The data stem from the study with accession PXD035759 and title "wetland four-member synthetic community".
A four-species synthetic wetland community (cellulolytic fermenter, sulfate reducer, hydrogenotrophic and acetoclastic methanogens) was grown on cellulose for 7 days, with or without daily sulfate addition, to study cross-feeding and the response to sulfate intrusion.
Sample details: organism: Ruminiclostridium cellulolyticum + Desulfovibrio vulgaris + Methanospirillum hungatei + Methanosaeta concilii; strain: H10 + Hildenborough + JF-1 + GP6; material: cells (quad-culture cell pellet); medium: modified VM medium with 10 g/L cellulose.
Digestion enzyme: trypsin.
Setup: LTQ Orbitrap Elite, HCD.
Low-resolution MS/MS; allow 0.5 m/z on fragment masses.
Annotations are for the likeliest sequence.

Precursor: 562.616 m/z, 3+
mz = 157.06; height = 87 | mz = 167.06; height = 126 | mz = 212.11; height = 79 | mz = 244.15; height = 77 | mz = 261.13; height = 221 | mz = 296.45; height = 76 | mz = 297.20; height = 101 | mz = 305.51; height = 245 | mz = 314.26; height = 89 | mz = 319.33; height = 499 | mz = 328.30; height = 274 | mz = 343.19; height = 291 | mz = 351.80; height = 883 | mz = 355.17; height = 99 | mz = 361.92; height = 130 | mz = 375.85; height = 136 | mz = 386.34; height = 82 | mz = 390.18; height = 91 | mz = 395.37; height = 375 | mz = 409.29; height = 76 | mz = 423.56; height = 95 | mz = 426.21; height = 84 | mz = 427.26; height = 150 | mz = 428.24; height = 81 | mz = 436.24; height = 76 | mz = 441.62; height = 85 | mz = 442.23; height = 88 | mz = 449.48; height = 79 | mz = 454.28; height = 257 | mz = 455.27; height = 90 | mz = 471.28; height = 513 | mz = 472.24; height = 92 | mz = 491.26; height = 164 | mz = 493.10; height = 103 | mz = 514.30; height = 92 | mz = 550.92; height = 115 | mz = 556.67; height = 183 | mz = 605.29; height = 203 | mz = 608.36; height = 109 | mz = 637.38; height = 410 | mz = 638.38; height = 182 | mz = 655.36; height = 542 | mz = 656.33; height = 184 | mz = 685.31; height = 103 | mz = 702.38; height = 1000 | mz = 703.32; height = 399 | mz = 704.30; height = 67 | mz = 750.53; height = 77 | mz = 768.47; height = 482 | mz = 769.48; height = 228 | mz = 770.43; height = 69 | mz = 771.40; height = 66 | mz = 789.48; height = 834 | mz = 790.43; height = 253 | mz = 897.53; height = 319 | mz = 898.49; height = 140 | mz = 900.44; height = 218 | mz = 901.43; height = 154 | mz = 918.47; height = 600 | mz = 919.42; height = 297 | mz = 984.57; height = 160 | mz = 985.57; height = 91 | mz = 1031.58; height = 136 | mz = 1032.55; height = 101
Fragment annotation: 261.13 y2 | 328.30 b6^2 | 343.19 b3 | 351.80 y6^2 | 375.85 b7-H2O^2 | 386.34 y7-H2O^2 | 390.18 y3 | 395.37 y7^2 | 449.48 b8^2 | 454.28 b4-NH3 | 455.27 b4-NH3 13C | 471.28 b4 | 472.24 b4 13C | 491.26 y4 | 493.10 b9^2 | 550.92 y10-H2O^2 | 556.67 precursor-H2O^3 | 605.29 y5 | 608.36 y11^2 | 637.38 b6-H2O | 655.36 b6 | 656.33 b6 13C | 685.31 y6-NH3 | 702.38 y6 | 703.32 y6 13C | 750.53 b7-H2O | 768.47 b7 | 769.48 b7 13C | 789.48 y7 | 790.43 y7 13C | 897.53 b8 | 898.49 b8 13C | 900.44 y8-H2O | 901.43 y8-H2O 13C | 918.47 y8 | 919.42 y8 13C | 984.57 b9 | 985.57 b9 13C | 1031.58 y9 | 1032.55 y9 13C
Peptide call: KDVQPSIESPNTENK
Estimated confidence: very high
Close rivals: nothing close
PTMs: none
Theoretical neutral mass: 1684.8268 Da
Intensity explained: 80%
Protein match: Transcription termination factor Rho (rho, B8I1N0)
Location: 166-180
Organism: Ruminiclostridium cellulolyticum
Neutral mass: 1684.826 Da
Residues whose order the peaks leave open: K1-V3, P5-S6, N14-K15